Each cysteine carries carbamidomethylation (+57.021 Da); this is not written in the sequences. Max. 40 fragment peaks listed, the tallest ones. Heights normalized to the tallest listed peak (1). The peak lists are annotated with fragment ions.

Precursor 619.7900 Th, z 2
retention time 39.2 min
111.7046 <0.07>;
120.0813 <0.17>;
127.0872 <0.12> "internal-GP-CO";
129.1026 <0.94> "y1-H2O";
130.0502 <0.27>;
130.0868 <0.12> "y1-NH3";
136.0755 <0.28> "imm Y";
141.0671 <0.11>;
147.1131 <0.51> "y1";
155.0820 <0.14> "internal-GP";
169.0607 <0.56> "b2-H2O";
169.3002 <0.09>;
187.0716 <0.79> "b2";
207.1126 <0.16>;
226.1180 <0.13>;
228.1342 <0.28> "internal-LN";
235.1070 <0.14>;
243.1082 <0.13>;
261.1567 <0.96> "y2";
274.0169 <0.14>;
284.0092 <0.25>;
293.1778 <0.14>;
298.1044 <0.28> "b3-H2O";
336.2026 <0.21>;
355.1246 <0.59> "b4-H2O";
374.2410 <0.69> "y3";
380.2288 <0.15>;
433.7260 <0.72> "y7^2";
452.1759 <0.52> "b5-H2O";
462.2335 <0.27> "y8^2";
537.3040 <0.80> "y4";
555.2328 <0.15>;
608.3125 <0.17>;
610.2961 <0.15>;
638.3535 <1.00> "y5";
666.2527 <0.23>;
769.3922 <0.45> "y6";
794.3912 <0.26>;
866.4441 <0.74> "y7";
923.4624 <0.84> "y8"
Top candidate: Q[Deamidated]GEGPMTYLNK
P(correct): 99%
Elemental formula: C53H83N13O19S
Theoretical neutral mass: 1237.5649 Da
Mass error: +0.5 ppm
Source protein: Grainyhead-like protein 2 homolog (GRHL2, Q6ISB3)
Position in protein: 262-272
Taxon: Homo sapiens
Measured neutral mass: 1237.565 Da
Order not shown by the fragments: Q1-G2

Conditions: The sample comes from Homo sapiens. Proteolysis was carried out with trypsin. The experiment used HCD for fragmentation.